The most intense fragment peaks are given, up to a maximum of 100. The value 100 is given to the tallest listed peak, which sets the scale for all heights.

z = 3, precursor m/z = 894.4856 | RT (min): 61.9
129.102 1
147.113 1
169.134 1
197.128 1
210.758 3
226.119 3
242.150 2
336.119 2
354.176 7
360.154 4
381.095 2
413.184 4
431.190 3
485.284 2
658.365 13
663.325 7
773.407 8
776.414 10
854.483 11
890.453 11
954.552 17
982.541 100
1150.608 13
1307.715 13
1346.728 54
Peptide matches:
- RPIYQPVQPQQPVFLNLSQVSDK (prob. 0.90)
PTMs: none
Formula: C122H193N33O35
Precursor error: +0.5 ppm
Share of listed intensity explained: 86%
Neutral mass: 2680.435 Da
Stretches of unproven order: R1-Q5, P6-V7, P9-Q11, P12-V13, F14-L15, S18-D22
Peak labels: [(147.11, "y1"), (663.33, "y6"), (776.41, "y7"), (890.45, "y8"), (1150.61, "y10"), (1346.73, "y12"), (658.37, "b5"), (854.48, "b7"), (982.54, "b8"), (129.10, "y1-H2O"), (954.55, "a8"), (169.13, "internal PV-CO"), (197.13, "internal PV"), (226.12, "internal QP"), (354.18, "internal QPQ")]

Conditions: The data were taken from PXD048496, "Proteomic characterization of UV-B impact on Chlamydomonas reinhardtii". The sample was taken from Chlamydomonas reinhardtii. Experimental condition: material: cells, membrane-enriched pellet; treatment: control (UV-B blocked); time: 16 h; medium: High Salt Medium. Digestion was done with trypsin. The instrument was Q Exactive HF.